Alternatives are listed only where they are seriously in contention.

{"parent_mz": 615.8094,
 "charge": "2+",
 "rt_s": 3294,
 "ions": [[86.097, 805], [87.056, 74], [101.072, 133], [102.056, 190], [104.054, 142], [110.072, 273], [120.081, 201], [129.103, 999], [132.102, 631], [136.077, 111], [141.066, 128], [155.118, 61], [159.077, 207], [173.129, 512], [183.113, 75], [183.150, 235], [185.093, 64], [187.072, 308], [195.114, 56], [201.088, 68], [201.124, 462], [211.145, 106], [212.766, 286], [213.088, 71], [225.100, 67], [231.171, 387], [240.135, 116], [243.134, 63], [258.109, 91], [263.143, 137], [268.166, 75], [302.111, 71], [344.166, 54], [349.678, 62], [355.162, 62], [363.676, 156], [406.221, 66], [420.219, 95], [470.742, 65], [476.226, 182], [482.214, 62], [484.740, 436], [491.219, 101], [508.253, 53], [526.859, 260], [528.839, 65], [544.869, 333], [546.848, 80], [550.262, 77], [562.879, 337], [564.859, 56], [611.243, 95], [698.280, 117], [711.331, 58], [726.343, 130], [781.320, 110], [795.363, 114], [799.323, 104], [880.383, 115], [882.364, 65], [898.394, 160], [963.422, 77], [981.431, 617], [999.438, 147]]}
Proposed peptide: KETETHLEML
P(correct): 90%
Elemental formula: C52H87N13O19S; Precursor error: +6.5 ppm; Matched intensity: 29%; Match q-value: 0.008; Organism: Homo sapiens; Precursor neutral mass: 1229.604 Da; Order taken from the database: K1-H6
Matched peaks:
86.097 immonium L/I
102.056 immonium E
104.054 immonium M
110.072 immonium H
132.102 y1
240.135 b2-18
263.143 y2
355.162 b6-17^2
363.676 b6^2
420.219 b7^2
476.226 b8-17^2
484.740 b8^2
550.262 b9^2
726.343 b6

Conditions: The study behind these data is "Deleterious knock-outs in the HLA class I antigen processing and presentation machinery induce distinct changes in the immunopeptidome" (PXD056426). Sampled organism(s): Homo sapiens. Sample conditions: strain: HAP1; material: cultured cells; extract: HLA class I immunopeptides (W6/32 immunoprecipitation). No enzymatic digestion preceded the measurement of these peptides. Measured on Q Exactive HF (HCD).